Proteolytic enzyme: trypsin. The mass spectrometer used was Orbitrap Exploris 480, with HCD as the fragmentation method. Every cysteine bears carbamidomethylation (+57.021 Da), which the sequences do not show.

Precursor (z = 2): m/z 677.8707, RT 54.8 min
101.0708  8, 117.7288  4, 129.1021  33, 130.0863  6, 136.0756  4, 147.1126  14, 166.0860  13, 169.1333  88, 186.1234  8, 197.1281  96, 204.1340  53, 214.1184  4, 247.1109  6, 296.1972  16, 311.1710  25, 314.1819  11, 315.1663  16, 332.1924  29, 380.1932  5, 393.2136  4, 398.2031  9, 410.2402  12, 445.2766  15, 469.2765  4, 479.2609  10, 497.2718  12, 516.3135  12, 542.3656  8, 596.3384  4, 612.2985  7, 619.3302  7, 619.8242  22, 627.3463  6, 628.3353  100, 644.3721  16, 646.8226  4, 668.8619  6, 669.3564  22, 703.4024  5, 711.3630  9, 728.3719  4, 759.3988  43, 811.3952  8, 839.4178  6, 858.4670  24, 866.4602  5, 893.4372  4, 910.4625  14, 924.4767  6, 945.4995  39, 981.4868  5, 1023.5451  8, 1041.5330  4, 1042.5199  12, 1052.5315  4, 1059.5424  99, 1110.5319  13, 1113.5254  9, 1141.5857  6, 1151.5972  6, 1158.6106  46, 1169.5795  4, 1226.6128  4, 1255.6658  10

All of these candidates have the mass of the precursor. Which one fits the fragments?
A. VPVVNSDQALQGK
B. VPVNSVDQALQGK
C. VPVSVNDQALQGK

Best fit: B

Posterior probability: 0.99
Labelled peaks:
- 628.3353: y12++
- 1059.5424: y10
- 197.1281: b2
- 169.1333: a2
- 204.1340: y2
- 1158.6106: y11
- 759.3988: y7
- 945.4995: y9
- 129.1021: y1-H2O
- 332.1924: y3
- 311.1710: int. PVN
- 858.4670: y8
- 619.8242: y12-NH3++
- 669.3564: prec-NH3++
- 644.3721: y6
- 296.1972: b3
- 315.1663: y3-NH3
- 445.2766: y4
- 147.1126: y1
- 910.4625: b9
- 410.2402: b4
- 497.2718: b5
- 1042.5199: y10-NH3
- 516.3135: y5
- 314.1819: y3-H2O
- 1255.6658: y12
- 479.2609: b5-H2O
- 398.2031: int. PVNS
- 711.3630: b7
- 186.1234: y2-H2O
- 101.0708: Q immonium
- 1023.5451: b10
- 612.2985: int. PVNSVD
- 619.3302: y12-H2O++
- 627.3463: y6-NH3
- 1141.5857: y11-NH3
- 839.4178: b8
- 668.8619: prec-H2O++
- 130.0863: y1-NH3
- 1151.5972: b11
- 893.4372: b9-NH3
- 1041.5330: y10-H2O
- 214.1184: int. VN
- 393.2136: b4-NH3
- 596.3384: b6
- 469.2765: a5
Apparently also in the isolation window: VM(ox)EDYGAVTEVK/2 at m/z 678.82, with b2 247.1109, y7 703.4024, y8 866.4602, y9 981.4868, y10 1110.5319